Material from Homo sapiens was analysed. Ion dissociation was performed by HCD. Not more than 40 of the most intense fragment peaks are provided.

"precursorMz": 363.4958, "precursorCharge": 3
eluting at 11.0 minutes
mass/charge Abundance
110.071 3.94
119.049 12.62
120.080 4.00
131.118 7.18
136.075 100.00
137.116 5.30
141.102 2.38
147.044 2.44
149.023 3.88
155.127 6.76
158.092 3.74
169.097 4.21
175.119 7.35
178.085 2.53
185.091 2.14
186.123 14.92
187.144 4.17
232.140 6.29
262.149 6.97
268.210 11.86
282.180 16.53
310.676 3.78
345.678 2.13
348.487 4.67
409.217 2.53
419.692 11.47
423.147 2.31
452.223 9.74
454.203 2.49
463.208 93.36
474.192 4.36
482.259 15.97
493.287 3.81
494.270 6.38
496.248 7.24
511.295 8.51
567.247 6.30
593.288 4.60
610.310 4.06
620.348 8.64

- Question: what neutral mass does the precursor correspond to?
  With 1.00728 as the proton mass, (m/z − 1.00728) × 3 = 1087.466 Da.

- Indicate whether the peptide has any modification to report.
  No modifications to list.

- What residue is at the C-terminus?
  That is arginine (R).

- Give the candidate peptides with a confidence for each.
  YSDRDGYGR (prob. 0.99)

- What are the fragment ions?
  136.075 is imm Y, 158.092 is y1-NH3, 175.119 is y1, 232.140 is y2, 419.692 is y7^2, 452.223 is y4, 454.203 is y8-H2O^2, 463.208 is y8^2, 474.192 is internal SDRD, 567.247 is y5

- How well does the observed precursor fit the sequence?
  The m/z calculates to 363.4967, so the error is -2.5 ppm.

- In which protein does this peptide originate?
  RNA-binding motif protein, X chromosome (RBMX, P38159), residues 260 to 268.